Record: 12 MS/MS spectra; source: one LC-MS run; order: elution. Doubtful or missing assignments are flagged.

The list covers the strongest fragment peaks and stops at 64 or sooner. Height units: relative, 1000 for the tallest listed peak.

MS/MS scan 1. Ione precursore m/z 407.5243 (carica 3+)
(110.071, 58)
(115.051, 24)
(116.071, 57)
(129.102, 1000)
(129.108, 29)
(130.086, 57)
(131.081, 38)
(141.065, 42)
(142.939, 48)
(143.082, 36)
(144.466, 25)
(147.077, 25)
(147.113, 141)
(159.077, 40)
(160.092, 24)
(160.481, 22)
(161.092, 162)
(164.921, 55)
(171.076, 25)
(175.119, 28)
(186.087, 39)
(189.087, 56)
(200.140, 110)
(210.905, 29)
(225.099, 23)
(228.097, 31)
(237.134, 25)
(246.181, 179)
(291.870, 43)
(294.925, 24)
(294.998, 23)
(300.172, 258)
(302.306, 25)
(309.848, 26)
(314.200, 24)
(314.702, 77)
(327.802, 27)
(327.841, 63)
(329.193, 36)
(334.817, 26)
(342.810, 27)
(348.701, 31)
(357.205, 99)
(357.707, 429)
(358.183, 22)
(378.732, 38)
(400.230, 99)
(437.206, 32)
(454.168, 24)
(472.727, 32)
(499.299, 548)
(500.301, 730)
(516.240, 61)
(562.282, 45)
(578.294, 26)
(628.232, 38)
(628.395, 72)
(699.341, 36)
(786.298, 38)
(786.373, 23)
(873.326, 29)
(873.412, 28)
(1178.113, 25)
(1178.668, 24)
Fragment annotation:
  147.113 y1 +K
  246.181 y2 +V
  562.282 y5 +SND
  699.341 y6 +H
  786.373 y7 +S
  873.412 y8 +S
  437.206 y8^2
  472.727 y9^2 +A
  516.240 y10^2 +S
  189.087 b2 +TS
  129.102 y1-H2O
  130.086 y1-NH3
  171.076 b2-H2O
  161.092 a2
  110.071 imm. H
Ranking:
  TSSASSHSNDVK via the M+1 peak (0.99)
Intensity explained: 34%
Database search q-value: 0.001
Protein: Nascent polypeptide-associated complex subunit beta (A0A0F7SP57)
Protein positions: 28-39

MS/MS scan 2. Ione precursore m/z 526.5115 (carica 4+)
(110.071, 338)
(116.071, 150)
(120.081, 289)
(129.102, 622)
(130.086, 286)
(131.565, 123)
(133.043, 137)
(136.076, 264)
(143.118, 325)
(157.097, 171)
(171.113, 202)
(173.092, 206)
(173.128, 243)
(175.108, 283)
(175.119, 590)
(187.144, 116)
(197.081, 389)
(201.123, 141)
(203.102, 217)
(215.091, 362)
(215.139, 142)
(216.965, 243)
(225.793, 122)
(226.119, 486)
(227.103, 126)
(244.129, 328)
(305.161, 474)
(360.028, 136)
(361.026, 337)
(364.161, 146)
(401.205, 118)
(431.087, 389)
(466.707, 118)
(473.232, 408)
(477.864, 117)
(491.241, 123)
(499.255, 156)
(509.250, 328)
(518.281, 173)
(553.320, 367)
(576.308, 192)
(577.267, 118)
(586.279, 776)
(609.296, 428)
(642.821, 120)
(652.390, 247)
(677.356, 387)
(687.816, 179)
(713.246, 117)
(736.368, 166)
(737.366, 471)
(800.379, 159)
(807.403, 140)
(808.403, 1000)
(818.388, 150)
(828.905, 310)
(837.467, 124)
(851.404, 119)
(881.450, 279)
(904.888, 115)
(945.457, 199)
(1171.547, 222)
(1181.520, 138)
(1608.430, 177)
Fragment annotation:
  175.119 y1 +R
  576.308 y5
  677.356 y6 +T
  808.403 y7 +M
  945.457 y8 +H
  473.232 y8^2
  1171.547 y10 +PE
  586.279 y10^2
  642.821 y11^2 +L
  828.905 y15^2
  203.102 b2 +TT
  818.388 b8
  800.379 b8-H2O
  175.108 a2
  364.161 int. PEH
  110.071 imm. H
Ranking:
  TTDKPSSTLPEHMTSQSVR via the M+1 peak (0.99)
Intensity explained: 33%
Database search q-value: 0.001
Protein: Gtp binding protein (A0A0F7SJ19)
Protein positions: 286-304

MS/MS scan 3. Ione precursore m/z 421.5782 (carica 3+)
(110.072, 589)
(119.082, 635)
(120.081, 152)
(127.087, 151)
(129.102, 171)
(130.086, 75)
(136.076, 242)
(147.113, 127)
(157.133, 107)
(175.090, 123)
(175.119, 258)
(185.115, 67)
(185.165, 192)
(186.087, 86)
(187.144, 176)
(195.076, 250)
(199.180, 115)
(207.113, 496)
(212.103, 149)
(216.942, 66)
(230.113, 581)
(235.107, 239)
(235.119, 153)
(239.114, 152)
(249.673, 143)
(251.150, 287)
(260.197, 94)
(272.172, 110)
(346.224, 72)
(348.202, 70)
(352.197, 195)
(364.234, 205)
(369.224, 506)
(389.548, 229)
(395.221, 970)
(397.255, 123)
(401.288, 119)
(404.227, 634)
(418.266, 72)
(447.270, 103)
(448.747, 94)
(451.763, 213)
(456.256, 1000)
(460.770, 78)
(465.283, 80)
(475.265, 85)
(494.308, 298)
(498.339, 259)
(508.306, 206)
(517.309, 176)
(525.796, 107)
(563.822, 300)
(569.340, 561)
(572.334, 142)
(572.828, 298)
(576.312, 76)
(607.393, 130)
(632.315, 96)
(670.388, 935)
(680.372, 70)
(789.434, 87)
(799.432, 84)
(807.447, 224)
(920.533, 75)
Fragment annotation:
  175.119 y1 +R
  272.172 y2 +P
  369.224 y3 +P
  185.115 y3^2
  456.256 y4 +S
  569.340 y5 +L
  670.388 y6 +T
  807.447 y7 +H
  404.227 y7^2
  920.533 y8 +L
  460.770 y8^2
  517.309 y9^2 +L
  230.113 b2 +TQ
  352.197 y3-NH3
  789.434 y7-H2O
  395.221 y7-H2O^2
  451.763 y8-H2O^2
  508.306 y9-H2O^2
  572.334 y10-H2O^2
  572.828 y10-NH3^2
  212.103 b2-H2O
  576.312 b5-NH3
  239.114 int. HT
  251.150 int. LH
  364.234 int. LLH
  465.283 int. LLHT
  110.072 imm. H
Ranking:
  TQLLHTLSPPR (0.99)
Precursor mass error: -1.2 ppm
Intensity explained: 59%
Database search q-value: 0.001
Protein: NADH-cytochrome b-5 reductase (A0A0F7SWF9)
Protein positions: 269-279
Peptide ends: one end was not made by the enzyme

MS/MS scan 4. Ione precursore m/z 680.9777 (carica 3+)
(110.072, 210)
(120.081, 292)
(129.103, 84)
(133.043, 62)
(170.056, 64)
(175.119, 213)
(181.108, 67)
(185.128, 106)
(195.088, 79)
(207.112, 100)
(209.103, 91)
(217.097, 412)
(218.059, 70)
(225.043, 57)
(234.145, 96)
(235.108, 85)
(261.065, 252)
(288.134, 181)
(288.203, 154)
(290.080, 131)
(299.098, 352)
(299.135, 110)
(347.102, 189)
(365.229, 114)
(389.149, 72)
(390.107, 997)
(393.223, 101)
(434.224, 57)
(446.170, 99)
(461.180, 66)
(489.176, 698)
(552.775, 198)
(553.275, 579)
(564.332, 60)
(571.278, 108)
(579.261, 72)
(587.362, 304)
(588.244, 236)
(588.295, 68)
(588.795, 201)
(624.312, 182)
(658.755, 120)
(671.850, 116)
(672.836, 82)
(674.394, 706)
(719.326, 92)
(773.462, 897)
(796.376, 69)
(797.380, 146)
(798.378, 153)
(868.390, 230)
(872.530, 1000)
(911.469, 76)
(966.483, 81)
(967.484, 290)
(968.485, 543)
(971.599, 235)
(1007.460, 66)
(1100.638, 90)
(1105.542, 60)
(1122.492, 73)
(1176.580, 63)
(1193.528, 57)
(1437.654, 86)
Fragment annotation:
  234.145 y2 +SK
  434.224 y4 +AE
  1007.460 y8
  1122.492 y9 +D
  1193.528 y10 +A
  1437.654 y12 +PF
  719.326 y12^2
  868.390 y16^2
  579.261 y16^3
  235.108 b2 +FS
  129.103 y1-H2O
  209.103 y4-NH3^2
  217.097 b2-H2O
  288.134 b3-H2O
  207.112 a2
  120.081 imm. F
Ranking:
  FSAPGGSPFADSDEK(gg)AESK (0.90)
Precursor mass error: +2.0 ppm
Intensity explained: 16%
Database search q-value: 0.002
Protein: 1,3-beta-glucan synthase (A0A0F7SXV9)
Protein positions: 817-835
Peptide ends: one end was not made by the enzyme

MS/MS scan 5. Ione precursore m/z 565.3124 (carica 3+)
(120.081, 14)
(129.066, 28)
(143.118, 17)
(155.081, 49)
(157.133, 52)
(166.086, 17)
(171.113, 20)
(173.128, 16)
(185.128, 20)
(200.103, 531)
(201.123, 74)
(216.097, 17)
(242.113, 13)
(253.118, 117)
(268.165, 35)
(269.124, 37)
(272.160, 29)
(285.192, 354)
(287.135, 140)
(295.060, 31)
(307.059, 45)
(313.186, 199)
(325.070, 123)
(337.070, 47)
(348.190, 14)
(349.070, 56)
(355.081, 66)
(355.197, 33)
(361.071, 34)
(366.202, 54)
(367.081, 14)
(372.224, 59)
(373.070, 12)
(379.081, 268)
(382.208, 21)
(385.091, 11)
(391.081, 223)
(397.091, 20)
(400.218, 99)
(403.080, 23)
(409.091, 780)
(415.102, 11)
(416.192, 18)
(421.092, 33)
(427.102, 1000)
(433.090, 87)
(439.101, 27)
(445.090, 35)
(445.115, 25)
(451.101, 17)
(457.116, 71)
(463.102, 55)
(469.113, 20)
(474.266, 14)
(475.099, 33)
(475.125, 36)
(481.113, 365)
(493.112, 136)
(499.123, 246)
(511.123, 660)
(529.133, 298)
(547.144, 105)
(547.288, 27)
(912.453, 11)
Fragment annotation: nothing assigned
Ranking: unknown

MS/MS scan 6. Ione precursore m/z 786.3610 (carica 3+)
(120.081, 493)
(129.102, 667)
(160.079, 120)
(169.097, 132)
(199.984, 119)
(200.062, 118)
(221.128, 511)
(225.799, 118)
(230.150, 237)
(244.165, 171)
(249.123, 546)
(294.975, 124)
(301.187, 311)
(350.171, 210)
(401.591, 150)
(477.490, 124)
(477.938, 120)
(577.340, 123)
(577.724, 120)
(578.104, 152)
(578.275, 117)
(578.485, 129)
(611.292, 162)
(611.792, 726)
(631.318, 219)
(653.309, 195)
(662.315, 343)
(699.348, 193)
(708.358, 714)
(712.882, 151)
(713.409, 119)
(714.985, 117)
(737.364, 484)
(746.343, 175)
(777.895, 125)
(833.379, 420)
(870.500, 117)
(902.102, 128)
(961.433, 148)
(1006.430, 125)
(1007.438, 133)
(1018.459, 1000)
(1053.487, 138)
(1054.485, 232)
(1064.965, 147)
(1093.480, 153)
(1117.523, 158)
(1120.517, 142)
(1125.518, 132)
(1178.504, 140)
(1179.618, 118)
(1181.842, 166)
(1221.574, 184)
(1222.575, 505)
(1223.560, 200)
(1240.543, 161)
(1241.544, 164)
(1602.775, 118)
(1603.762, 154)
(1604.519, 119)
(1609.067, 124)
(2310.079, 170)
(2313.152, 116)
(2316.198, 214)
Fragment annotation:
  244.165 y2 +PK
  301.187 y3 +G
  631.318 y6 +SGW
  746.343 y7 +D
  833.379 y8 +S
  961.433 y9 +Q
  1018.459 y10 +G
  1117.523 y11 +V
  230.150 b2 +TK
  662.315 b6
  1093.480 b11
  1240.543 b12 +F
  129.102 y1-H2O
  120.081 imm. F
  1241.544 b12 13C
Ranking:
  TKPN(deam)GYGGETSFVGQSDSGWGPK (0.95)
Precursor mass error: +0.2 ppm
Intensity explained: 33%
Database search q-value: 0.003
Protein: Uncharacterized conserved protein (A0A0F7STM5)
Protein positions: 184-206

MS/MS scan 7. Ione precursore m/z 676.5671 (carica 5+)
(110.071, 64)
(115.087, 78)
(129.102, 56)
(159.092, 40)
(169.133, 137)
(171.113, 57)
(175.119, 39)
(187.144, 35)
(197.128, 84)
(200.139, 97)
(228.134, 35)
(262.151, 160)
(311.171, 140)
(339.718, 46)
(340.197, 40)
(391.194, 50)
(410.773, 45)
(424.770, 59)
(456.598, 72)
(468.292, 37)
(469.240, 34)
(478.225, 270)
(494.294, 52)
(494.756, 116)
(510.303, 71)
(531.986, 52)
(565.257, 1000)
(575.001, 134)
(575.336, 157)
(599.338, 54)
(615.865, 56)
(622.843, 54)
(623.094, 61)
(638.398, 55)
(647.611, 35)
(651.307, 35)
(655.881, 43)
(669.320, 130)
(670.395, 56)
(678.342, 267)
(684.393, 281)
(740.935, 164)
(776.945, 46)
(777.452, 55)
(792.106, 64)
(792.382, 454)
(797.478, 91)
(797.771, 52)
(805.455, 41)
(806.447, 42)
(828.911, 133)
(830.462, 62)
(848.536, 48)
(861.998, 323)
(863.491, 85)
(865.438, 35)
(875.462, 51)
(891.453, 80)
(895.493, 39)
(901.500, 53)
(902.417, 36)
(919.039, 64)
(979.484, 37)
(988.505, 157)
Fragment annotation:
  175.119 y1 +R
  262.151 y2 +S
  391.194 y3 +E
  478.225 y4 +S
  565.257 y5 +S
  678.342 y6 +I
  792.382 y7 +N
  891.453 y8 +V
  988.505 y9 +P
  494.756 y9^2
  828.911 y14^2
  171.113 b2 +LG
  510.303 b4 +PK(gg)
  638.398 b5 +K
  848.536 b7 +PL
  424.770 b7^2
  615.865 b11^2
  684.393 b12^2 +H
  456.598 b12^3
  740.935 b13^2 +I
  494.294 b13^3
  797.478 b14^2 +L
  531.986 b14^3
  861.998 b15^2 +E
  575.001 b15^3
  797.771 b20^3
  169.133 int. PV-CO
  197.128 int. PV
  200.139 int. NI-CO
  228.134 int. NI
  311.171 int. PVN
  340.197 int. PK(gg)
  468.292 int. PK(gg)K
  469.240 int. EPK(gg)
  669.320 int. PK(gg)EEA
  110.071 imm. H
  575.336 b15^3 13C
Ranking:
  LGPK(gg)KPLPDAVHILEPK(gg)EEAPVNISSESR (0.65)
  LGPKK(gg)PLPDAVHILEPK(gg)EEAPVNISSESR (0.20)
The peaks do not settle the modification site.
Protein: 40S ribosomal protein S3 (A0A0F7SFI7)
Protein positions: 202-230

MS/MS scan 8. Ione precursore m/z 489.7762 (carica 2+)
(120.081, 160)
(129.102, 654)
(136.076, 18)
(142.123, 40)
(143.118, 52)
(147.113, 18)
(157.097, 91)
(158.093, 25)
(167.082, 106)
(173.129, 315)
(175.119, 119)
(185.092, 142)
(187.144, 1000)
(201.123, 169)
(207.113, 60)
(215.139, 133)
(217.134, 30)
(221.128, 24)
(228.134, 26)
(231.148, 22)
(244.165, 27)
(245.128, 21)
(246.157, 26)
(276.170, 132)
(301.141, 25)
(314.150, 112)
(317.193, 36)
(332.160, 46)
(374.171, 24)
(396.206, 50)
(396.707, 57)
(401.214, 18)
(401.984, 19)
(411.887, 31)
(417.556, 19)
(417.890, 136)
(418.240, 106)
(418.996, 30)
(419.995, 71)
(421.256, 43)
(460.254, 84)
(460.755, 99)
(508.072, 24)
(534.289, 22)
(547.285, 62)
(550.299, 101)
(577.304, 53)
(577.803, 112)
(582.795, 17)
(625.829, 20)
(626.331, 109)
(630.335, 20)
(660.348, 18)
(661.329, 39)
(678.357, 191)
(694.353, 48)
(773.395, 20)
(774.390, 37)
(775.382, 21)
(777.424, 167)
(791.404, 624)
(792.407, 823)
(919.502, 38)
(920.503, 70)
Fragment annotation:
  175.119 y1 +R
  421.256 y3 +FV
  550.299 y4 +E
  678.357 y5 +Q
  777.424 y6 +V
  201.123 b2 +SL
  158.093 y1-NH3
  660.348 y5-H2O
  661.329 y5-NH3
  173.129 a2
  120.081 imm. F
Ranking:
  SLVQEFVR via the M+1 peak (0.99)
Intensity explained: 19%
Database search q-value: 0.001
Protein: RNA helicase (A0A0F7SUQ9)
Protein positions: 508-515

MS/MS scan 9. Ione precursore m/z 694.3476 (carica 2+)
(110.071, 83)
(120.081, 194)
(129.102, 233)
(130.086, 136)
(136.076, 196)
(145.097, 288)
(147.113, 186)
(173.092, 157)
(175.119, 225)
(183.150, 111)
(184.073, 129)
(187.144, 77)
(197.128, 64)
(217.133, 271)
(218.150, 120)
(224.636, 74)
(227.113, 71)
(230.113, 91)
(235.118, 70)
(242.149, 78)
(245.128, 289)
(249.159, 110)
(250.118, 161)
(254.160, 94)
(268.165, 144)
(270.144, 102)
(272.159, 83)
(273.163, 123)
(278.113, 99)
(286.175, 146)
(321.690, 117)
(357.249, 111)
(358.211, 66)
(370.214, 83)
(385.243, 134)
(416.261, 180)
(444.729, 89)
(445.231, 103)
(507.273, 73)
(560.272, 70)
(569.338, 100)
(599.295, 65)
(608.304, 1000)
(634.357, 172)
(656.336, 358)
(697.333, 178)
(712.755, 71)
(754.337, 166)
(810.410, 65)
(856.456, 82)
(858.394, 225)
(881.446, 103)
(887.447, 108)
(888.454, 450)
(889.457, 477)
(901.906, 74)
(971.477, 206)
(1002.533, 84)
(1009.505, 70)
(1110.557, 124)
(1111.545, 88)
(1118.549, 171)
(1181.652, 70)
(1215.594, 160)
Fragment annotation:
  147.113 y1 +K
  218.150 y2 +A
  634.357 y6
  858.394 y8 +SD(na)
  971.477 y9 +L
  1118.549 y10 +F
  1215.594 y11 +P
  608.304 y11^2
  173.092 b2 +TA
  270.144 b3 +P
  754.337 b7
  129.102 y1-H2O
  130.086 y1-NH3
  272.159 y3-NH3
  599.295 y11-H2O^2
  145.097 a2
  242.149 a3
  358.211 int. PFL
  120.081 imm. F
Ranking:
  TAPFLSDPTFAAK and a sodium ion in place of a proton (+21.982 Da), position not fixed by the fragments (0.90)
Protein: Molecular co-chaperone STI1 (A0A0F7SZ19)
Protein positions: 149-161

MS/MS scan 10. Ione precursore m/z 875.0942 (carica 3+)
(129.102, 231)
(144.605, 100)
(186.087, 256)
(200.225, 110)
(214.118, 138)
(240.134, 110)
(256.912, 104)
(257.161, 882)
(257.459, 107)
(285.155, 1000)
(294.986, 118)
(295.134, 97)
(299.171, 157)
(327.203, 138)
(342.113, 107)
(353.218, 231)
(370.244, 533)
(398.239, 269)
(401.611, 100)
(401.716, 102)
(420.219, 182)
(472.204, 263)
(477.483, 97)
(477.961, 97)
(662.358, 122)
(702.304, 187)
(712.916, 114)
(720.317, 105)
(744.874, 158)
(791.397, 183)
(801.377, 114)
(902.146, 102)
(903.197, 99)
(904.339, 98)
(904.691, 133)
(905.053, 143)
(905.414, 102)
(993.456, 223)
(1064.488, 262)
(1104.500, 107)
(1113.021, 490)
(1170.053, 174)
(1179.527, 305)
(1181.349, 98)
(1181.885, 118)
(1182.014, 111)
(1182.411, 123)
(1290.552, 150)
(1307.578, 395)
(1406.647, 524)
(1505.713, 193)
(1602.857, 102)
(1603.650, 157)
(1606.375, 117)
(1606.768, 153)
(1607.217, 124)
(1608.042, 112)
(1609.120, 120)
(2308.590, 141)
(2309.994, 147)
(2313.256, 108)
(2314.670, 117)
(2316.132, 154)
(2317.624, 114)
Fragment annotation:
  420.219 y4
  662.358 y5 +K(gg)
  791.397 y6 +E
  993.456 y8 +SD
  1064.488 y9 +A
  1179.527 y10 +D
  1307.578 y11 +Q
  1406.647 y12 +V
  1505.713 y13 +V
  1606.768 y14 +T
  1113.021 y20^2
  186.087 b3 +AGG
  285.155 b4 +V
  398.239 b5 +L
  1290.552 y11-NH3
  1104.500 y20-NH3^2
  257.161 a4
  370.244 a5
  214.118 int. GGV
  327.203 int. VVQ
  472.204 int. PTSAD
Ranking:
  AGGVLPTSADFTVVQDASDEK(gg)SSAR via the M+1 peak (0.99)
Intensity explained: 56%
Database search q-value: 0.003
Protein: Mitochondrial/chloroplast ribosomal protein S9 (A0A0F7SLX7)
Protein positions: 158-182

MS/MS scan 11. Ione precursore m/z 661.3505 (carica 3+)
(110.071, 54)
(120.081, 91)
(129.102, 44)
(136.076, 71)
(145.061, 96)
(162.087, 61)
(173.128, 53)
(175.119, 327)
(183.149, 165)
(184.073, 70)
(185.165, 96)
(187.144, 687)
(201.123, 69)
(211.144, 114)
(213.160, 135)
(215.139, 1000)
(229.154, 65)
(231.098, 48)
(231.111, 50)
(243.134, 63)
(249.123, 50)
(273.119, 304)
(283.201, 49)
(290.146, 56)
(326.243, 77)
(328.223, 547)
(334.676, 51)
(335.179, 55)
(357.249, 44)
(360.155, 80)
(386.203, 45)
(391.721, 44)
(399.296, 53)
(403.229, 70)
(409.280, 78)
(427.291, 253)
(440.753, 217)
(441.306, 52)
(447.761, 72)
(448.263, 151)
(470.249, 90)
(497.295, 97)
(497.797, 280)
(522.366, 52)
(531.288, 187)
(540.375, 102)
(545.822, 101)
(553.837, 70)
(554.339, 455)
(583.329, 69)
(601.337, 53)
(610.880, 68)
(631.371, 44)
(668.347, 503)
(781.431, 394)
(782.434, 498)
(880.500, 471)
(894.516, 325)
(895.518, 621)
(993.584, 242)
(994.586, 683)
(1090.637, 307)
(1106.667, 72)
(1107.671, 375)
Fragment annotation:
  175.119 y1 +R
  470.249 y4 +GTH
  583.329 y5 +L
  880.500 y8 +PLS
  440.753 y8^2
  993.584 y9 +L
  497.295 y9^2
  1090.637 y10 +P
  545.822 y10^2
  145.061 b2 +SG
  273.119 b3 +Q
  386.203 b4 +I
  601.337 y11-H2O^2
  110.071 imm. H
  120.081 imm. F
Ranking:
  SGQIEFTEPLPLSLGTHR (0.99)
Precursor mass error: +1.4 ppm
Intensity explained: 22%
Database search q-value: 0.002
Protein: Large ribosomal subunit protein mL44 (A0A0F7SSA4)
Protein positions: 35-52
Peptide ends: one end was not made by the enzyme

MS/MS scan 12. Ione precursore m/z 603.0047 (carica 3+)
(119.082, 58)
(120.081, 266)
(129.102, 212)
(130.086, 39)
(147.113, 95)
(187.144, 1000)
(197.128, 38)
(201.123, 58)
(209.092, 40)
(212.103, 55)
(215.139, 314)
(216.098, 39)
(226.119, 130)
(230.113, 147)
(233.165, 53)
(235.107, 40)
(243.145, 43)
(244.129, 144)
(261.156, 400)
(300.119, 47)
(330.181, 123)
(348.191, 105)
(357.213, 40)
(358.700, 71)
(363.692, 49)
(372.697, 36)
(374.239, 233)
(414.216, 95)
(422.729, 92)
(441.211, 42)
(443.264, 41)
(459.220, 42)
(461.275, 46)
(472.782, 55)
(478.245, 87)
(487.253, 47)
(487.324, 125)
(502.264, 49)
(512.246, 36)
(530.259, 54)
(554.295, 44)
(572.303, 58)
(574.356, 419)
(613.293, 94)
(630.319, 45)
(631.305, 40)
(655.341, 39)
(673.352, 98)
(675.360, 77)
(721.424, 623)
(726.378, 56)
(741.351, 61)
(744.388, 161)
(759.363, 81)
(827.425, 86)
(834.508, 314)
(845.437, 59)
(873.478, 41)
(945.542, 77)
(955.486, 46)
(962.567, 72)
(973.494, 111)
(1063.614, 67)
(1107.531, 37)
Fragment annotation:
  147.113 y1 +K
  261.156 y2 +N
  374.239 y3 +L
  487.324 y4 +L
  574.356 y5 +S
  721.424 y6 +F
  834.508 y7 +L
  962.567 y8 +Q
  1063.614 y9 +T
  215.139 b2 +TL
  572.303 b5 +DKN
  673.352 b6 +T
  744.388 b7 +A
  372.697 b7^2
  845.437 b8 +T
  973.494 b9 +Q
  487.253 b9^2
  129.102 y1-H2O
  130.086 y1-NH3
  243.145 y2-H2O
  244.129 y2-NH3
  357.213 y3-NH3
  945.542 y8-NH3
  472.782 y8-H2O^2
  197.128 b2-H2O
  554.295 b5-H2O
  655.341 b6-H2O
  726.378 b7-H2O
  363.692 b7-H2O^2
  827.425 b8-H2O
  414.216 b8-H2O^2
  955.486 b9-H2O
  478.245 b9-H2O^2
  187.144 a2
  201.123 int. SL
  212.103 int. TQ-H2O
  216.098 int. NT
  230.113 int. TQ
  235.107 int. FS
  330.181 int. LFS-H2O
  348.191 int. LFS
  459.220 int. DKNT
  461.275 int. LFSL
  120.081 imm. F
Ranking:
  TLDKNTATQLFSLLNK (0.99)
Precursor mass error: +2.0 ppm
Intensity explained: 84%
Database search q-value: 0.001
Protein: 60S ribosomal protein L8 (A0A0F7SPL4)
Protein positions: 83-98
Peptide ends: one end was not made by the enzyme

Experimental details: Sample origin: Phaffia rhodozyma. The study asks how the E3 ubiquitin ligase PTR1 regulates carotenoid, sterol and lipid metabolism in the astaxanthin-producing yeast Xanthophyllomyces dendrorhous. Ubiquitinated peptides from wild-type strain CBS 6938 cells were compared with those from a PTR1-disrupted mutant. Conditions of this sample: strain: CBS 6938; material: cells; time: 12 h culture; extract: K-ε-GG ubiquitin remnant peptide enrichment. Digest: trypsin. Instrument used: Q Exactive HF-X. Fragmentation used: HCD.